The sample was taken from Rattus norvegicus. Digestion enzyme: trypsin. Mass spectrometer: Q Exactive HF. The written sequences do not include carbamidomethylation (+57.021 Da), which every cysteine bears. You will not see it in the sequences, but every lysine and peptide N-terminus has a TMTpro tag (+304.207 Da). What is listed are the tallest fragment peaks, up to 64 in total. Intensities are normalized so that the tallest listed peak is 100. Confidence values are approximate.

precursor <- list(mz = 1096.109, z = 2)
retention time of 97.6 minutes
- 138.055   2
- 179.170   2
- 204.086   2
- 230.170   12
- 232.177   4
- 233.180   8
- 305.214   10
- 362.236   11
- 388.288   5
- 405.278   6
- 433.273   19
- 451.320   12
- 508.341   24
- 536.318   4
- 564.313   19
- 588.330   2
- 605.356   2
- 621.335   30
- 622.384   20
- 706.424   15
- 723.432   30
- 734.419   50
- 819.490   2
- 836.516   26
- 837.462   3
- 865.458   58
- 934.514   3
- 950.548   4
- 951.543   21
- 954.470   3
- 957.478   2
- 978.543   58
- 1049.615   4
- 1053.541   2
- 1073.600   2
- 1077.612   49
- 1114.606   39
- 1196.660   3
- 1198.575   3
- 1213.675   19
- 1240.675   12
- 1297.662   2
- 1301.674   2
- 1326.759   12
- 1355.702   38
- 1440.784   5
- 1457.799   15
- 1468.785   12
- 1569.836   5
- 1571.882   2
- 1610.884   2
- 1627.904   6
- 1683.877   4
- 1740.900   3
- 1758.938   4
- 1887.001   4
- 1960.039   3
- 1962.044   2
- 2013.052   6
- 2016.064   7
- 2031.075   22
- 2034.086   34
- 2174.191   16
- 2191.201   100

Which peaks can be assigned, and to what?
y1 at 451.320, y2 at 508.341, y3 at 622.384, y4 at 723.432, y5 at 836.516, y6 at 951.543, y7 at 1114.606, y8 at 1213.675, y9 at 1326.759, y10 at 1457.799, y12 at 1627.904, y13 at 1758.938, b1 at 362.236, b2 at 433.273, b3 at 564.313, b4 at 621.335, b5 at 734.419, b6 at 865.458, b7 at 978.543, b8 at 1077.612, b9 at 1240.675, b10 at 1355.702, b11 at 1468.785, b12 at 1569.836, b13 at 1683.877, b14 at 1740.900, y3-NH3 at 605.356, y5-NH3 at 819.490, y6-NH3 at 934.514, y10-NH3 at 1440.784, y12-NH3 at 1610.884, a2 at 405.278, a3 at 536.318, a5 at 706.424, a6 at 837.462, a7 at 950.548, a8 at 1049.615, p at 2191.201, whole tag at 305.214

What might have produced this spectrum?
GAMGIMLVYDITNGK (99%)

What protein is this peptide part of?
Ras-related protein Rab-10 (Rab10, P35281), residues 81 to 95 (shared; other genes: 1).

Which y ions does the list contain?
y1, y2, y3, y4, y5, y6, y7, y8, y9, y10, y12 and y13.